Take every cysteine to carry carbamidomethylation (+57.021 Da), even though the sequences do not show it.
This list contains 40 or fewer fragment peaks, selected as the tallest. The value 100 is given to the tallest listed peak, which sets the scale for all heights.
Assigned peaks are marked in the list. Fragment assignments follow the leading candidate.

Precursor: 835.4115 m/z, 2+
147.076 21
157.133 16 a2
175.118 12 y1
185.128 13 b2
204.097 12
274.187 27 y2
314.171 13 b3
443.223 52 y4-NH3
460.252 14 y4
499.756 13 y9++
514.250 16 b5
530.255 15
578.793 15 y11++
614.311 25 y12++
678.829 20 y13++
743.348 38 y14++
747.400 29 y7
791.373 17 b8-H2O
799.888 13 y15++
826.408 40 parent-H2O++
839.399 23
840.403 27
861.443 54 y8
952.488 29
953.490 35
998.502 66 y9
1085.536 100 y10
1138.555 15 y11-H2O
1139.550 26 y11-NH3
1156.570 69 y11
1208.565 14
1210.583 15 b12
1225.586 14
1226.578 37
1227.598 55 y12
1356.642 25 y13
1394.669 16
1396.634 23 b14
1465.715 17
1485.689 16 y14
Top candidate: ALEEAASHNSSIGEVR
Match probability: 0.99
Elemental formula: C68H112N22O27
Mass error: +1.0 ppm
From protein: alanine--glyoxylate transaminase (davT2, A0A0D8FY66)
Position in protein: 337-352
Taxon: Ferrimicrobium acidiphilum
Measured neutral mass: 1668.808 Da
Stretches of unproven order: S10-I12, G13-E14

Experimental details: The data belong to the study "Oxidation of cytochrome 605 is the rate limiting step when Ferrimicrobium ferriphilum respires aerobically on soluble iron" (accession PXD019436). Species of origin: Ferrimicrobium acidiphilum DSM 19497. Sample details: strain: DSM 19497; material: cells. Proteins were cut into peptides with trypsin. Fragmentation by HCD; spectra measured on Orbitrap Fusion.